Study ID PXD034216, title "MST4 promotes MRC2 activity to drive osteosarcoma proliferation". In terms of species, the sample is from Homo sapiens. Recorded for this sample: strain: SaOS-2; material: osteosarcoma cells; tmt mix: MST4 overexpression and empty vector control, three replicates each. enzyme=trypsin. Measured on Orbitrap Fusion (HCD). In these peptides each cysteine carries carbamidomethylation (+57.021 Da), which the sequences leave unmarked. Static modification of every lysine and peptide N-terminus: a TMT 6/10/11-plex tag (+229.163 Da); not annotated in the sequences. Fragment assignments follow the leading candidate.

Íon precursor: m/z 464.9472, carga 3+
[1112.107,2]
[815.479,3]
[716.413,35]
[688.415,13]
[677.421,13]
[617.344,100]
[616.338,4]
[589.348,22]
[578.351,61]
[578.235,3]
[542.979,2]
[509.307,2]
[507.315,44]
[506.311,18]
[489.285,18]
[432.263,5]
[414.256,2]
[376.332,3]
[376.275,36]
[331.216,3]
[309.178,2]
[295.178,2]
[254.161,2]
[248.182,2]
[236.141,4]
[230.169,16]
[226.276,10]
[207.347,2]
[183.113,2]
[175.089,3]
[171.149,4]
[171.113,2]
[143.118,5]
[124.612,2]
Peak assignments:
376.275,y1
507.315,y2
254.161,y2++
578.351,y3
677.421,y4
331.216,b1
432.263,b2
489.285,b3
617.344,b4
716.413,b5
815.479,b6
414.256,b2-H2O
589.348,a4
688.415,a5
143.118,int VA-CO
171.113,int VA
230.169,intact tag
Top candidate: TTGQVVAMK
Confidence: 0.99
PTMs: only the fixed ones
Elemental formula: C55[13C]8H111N13[15N]2O17S
Theoretical neutral mass: 1391.8212 Da
Matched intensity: 85%
Bond coverage: 8 of 8
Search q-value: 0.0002
Observed mass: 1391.820 Da